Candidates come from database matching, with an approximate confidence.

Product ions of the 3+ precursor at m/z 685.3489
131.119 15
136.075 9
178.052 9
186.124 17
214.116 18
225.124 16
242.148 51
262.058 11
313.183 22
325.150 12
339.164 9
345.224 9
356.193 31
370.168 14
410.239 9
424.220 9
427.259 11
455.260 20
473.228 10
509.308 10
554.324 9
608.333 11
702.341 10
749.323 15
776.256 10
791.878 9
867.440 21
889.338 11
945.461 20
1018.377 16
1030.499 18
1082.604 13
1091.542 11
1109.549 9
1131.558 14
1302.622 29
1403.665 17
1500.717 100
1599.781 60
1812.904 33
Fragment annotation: 608.333 is y5 | 867.440 is y7 +MQ | 1030.499 is y8 +Y | 1131.558 is y9 +T | 1302.622 is y11 +GN | 1403.665 is y12 +T | 702.341 is y12^2 | 1500.717 is y13 +P | 1599.781 is y14 +V | 1812.904 is y16 +NV | 242.148 is b2 +LQ | 356.193 is b3 +N | 455.260 is b4 +V | 554.324 is b5 +V | 791.878 is y14-NH3^2 | 225.124 is b2-NH3 | 339.164 is b3-NH3 | 945.461 is b17-H2O^2 | 410.239 is int(NVVP) | 136.075 is Y immonium
Leading candidate: LQNVVPTGNTYMQEGFKK, 0.99
Mods: none
Precursor error: -2.6 ppm
Backbone bonds with an ion: 10 of 17
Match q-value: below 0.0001

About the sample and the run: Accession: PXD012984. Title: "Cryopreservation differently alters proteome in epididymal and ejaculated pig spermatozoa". Species of origin: Sus scrofa domesticus. The study compares the proteome of fresh and frozen-thawed boar spermatozoa taken from the cauda epididymis and from the ejaculate of the same boars, which differ in how well they survive freezing. Four sperm sources (fresh and frozen-thawed, epididymal and ejaculated) were quantified by SWATH with three technical replicates each. The sample: material: spermatozoa. Digested with trypsin. Acquisition was done on TripleTOF 5600.